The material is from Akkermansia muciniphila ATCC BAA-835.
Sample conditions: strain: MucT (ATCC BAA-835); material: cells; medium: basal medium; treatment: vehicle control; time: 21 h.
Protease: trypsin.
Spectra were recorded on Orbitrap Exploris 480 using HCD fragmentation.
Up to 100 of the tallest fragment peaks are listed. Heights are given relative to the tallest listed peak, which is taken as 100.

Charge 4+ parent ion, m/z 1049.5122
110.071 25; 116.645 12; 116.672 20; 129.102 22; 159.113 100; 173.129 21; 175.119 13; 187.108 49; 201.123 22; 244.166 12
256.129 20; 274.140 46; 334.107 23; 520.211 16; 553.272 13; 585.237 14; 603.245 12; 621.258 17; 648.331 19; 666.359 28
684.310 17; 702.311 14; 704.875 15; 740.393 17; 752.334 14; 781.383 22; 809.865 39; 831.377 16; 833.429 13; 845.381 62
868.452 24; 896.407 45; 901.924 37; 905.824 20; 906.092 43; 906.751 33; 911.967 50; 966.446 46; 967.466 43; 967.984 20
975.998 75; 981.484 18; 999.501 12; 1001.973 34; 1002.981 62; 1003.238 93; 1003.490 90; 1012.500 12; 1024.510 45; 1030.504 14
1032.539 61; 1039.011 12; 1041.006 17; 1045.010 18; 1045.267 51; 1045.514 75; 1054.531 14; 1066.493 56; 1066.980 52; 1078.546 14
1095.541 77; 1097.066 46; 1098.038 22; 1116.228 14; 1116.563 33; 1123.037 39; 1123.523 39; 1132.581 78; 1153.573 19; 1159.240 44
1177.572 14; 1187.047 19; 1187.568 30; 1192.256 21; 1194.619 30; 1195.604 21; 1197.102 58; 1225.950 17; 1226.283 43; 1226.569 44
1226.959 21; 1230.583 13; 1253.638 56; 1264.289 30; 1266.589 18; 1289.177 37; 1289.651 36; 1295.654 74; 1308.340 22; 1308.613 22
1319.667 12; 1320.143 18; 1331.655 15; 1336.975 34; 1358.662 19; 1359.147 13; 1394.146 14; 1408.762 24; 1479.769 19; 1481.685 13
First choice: SVSMDTVENAKSTMHALEAEIQSANAAITVAKDDLNYTR
Confidence: 99%
Mods: none
Precursor error: -0.3 ppm
Explained intensity: 76%
Cleavages seen: 28 of 38
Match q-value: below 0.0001
From protein: Efflux transporter, RND family, MFP subunit (Amuc_2029, B2UP68)
Organism: Akkermansia muciniphila
Neutral mass: 4194.020 Da
Residues whose order the peaks leave open: S1-V2, N9-A10, K11-H15, A24-A26, N36-T38
Assignments: a2 159.113 | y37^4 13C 1003.238 | y37^4 13C2 1003.490 | y21^2 1132.581 | y9 1095.541 | parent-17^4 13C 1045.514 | y18^2 975.998 | y11 1295.654 | b16^2 845.381 | y37^4 1002.981 | y19^2 1032.539 | y22^2 1197.102 | b20^2 1066.493 | y23^2 1253.638 | parent-17^4 1045.267 | y17^2 911.967 | b2 187.108 | b18^2 966.446 | y20^2 1097.066 | b3 274.140 | y8 1024.510 | y7 896.407 | y32^3 1159.240 | b26^3 906.092 | y34^3 13C 1226.283 | b28^3 967.466 | b15^2 809.865 | b21^2 1123.037 | b17^2 901.924 | y24^2 1289.177 | y37^3 1336.975 | b19^2 1001.973 | y31^3 13C 1116.563 | y35^3 1264.289 | y10 1194.619 | y5 666.359 | imm H 110.071 | y16^2 868.452 | y12 1408.762 | int SMD 334.107 | int TV 201.123 | y6 781.383 | int TV-28 173.129 | y33^3 1192.256 | b3-18 256.129 | y11^2 648.331 | b22^2 1187.047 | y13 1479.769 | parent-18^4 1045.010 | y13^2 740.393 | y34^3 1225.950 | b6 621.258 | b5 520.211 | y12^2 704.875 | b7-18 702.311 | y31^3 1116.228 | y10-17 1177.572 | y29^3 1054.531 | b27^2 1394.146 | b23^2 1230.583 | y1 175.119 | y4 553.272 | b6-18 603.245